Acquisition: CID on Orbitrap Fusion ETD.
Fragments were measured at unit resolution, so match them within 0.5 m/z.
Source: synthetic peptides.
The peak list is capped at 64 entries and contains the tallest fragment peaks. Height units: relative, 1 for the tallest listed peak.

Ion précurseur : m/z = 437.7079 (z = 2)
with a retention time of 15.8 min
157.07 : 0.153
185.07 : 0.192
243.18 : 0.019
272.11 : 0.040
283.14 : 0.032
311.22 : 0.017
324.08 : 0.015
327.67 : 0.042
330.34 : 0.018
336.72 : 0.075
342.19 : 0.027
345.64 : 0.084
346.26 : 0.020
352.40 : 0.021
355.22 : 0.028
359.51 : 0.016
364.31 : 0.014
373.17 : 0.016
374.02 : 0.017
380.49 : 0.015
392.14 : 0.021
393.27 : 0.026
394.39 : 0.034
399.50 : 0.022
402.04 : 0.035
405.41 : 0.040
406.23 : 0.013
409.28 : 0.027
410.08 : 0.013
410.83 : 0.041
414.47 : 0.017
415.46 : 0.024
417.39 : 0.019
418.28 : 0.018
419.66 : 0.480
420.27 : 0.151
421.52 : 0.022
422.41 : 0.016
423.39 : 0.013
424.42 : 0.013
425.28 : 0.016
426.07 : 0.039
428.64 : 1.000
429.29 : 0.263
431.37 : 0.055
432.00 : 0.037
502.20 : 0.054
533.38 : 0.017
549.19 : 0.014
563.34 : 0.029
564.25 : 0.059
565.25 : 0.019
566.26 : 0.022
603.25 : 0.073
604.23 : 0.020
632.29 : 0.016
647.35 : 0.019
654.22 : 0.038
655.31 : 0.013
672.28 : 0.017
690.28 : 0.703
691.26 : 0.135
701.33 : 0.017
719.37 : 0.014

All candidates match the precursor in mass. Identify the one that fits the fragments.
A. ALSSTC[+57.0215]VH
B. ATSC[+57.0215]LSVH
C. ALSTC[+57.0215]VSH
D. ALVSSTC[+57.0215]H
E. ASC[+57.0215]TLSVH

ALSTC[+57.0215]VSH, choice C.

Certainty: 99%
Ion assignments:
y3+ +VSH	342.19
y4+ +C[+57.0215]	502.20
y5+ +T	603.25
y6+ +S	690.28
y6++	345.64
b2+ +AL	185.07
b3+ +S	272.11
b4-H2O+	355.22
a2+	157.07
precursor-H2O++	428.64
y5+ isotope	604.23
y6+ isotope	691.26